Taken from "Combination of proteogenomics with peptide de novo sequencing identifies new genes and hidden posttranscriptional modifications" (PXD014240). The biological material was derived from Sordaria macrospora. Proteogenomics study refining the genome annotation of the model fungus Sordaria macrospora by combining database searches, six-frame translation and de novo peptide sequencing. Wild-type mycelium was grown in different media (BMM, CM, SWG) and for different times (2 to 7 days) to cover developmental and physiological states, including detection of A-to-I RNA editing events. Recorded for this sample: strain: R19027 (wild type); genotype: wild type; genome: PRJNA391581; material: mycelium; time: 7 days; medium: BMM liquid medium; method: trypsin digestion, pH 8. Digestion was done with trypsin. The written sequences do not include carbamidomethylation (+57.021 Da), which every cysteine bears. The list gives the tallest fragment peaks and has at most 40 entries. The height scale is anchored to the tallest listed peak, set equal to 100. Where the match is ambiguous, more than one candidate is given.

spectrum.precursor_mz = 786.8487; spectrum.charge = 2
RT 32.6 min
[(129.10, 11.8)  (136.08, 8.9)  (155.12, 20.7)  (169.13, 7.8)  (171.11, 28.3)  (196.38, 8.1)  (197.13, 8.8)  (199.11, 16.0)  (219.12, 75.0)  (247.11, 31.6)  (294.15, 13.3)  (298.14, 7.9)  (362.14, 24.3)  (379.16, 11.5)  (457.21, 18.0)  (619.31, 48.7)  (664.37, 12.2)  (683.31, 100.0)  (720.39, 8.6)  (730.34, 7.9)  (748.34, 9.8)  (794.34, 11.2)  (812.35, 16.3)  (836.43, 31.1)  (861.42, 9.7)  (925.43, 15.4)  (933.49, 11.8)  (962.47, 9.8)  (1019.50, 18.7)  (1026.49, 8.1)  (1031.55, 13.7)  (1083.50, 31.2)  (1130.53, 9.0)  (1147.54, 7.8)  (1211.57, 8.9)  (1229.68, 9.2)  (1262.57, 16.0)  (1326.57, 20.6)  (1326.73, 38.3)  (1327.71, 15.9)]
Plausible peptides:
1) M(ox)VDQGTLEPEYM(ox)K - very high, 99%
Share of listed intensity explained: 60%
Backbone bonds with an ion: 9 of 12
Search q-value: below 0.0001
Protein: Carnitine O-acetyltransferase, mitochondrial (SMACR_01845, A0A8S9A5W8)
Residues whose order the peaks leave open: M1-V2, P9-E10, M12-K13
Ions assigned:
294.15	y_2 +M(ox)K
457.21	y_3 +Y
683.31	y_5 +PE
812.35	y_6 +E
925.43	y_7 +L
1026.49	y_8 +T
1083.50	y_9 +G
1211.57	y_10 +Q
1326.57	y_11 +D
247.11	b_2 +M(ox)V
362.14	b_3 +D
129.10	y_1-H2O
619.31	y_5-CH4SO
794.34	y_6-H2O
1019.50	y_9-CH4SO
298.14	b_3-CH4SO
219.12	a_2
136.08	imm(Y)